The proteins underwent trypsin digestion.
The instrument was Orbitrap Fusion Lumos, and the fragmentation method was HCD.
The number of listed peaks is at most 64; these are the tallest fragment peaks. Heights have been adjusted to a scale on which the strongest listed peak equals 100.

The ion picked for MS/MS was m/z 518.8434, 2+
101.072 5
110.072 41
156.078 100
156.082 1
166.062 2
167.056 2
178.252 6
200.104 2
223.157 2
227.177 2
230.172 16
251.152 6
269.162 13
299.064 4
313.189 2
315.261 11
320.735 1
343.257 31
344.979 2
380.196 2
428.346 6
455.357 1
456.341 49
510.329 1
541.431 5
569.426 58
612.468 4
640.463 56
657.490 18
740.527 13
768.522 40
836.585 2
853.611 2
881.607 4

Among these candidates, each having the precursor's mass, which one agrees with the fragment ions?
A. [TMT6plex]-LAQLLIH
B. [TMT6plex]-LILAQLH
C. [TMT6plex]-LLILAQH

Which one? B, [TMT6plex]-LILAQLH. Matched b and y fragment ions: 5 for A, 8 for B and 5 for C.

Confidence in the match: 99%
Peak assignments:
101.072 → immonium Q
110.072 → immonium H
156.078 → y1
200.104 → internal AQ
227.177 → internal IL
230.172 → intact tag
251.152 → y2-H2O
269.162 → y2
313.189 → internal LAQ
315.261 → a1
343.257 → b1
380.196 → y3-NH3
428.346 → a2
456.341 → b2
510.329 → precursor-NH3(2+)
541.431 → a3
569.426 → b3
612.468 → a4
640.463 → b4
740.527 → a5
768.522 → b5
853.611 → a6
881.607 → b6